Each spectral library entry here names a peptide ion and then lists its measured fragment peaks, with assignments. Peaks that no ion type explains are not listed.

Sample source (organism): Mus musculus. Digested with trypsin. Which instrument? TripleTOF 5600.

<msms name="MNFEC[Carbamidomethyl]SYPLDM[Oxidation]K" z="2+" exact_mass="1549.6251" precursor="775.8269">
<ms2>
  <Peak mz="246.086" intensity="12" annotation="b2+"/>
  <Peak mz="294.145" intensity="7" annotation="y2+"/>
  <Peak mz="345.174" intensity="2" annotation="y3-CH4SO+"/>
  <Peak mz="393.159" intensity="7" annotation="b3+"/>
  <Peak mz="409.179" intensity="5" annotation="y3+"/>
  <Peak mz="458.262" intensity="2" annotation="y4-CH4SO+"/>
  <Peak mz="505.185" intensity="7" annotation="b4-NH3+"/>
  <Peak mz="619.316" intensity="19" annotation="y5+"/>
  <Peak mz="782.368" intensity="4" annotation="y6+"/>
  <Peak mz="869.407" intensity="4" annotation="y7+"/>
  <Peak mz="914.320" intensity="8" annotation="b7-H2O+"/>
  <Peak mz="932.330" intensity="6" annotation="b7+"/>
  <Peak mz="1029.445" intensity="10" annotation="y8+"/>
  <Peak mz="1142.465" intensity="4" annotation="b9+"/>
  <Peak mz="1158.478" intensity="7" annotation="y9+"/>
  <Peak mz="1305.545" intensity="2" annotation="y10+"/>
  <Peak mz="1306.549" intensity="2" annotation="y10+ M+1"/>
  <Peak mz="1550.636" intensity="100" annotation="p+"/>
</ms2>
</msms>
Assignment confidence: 0.99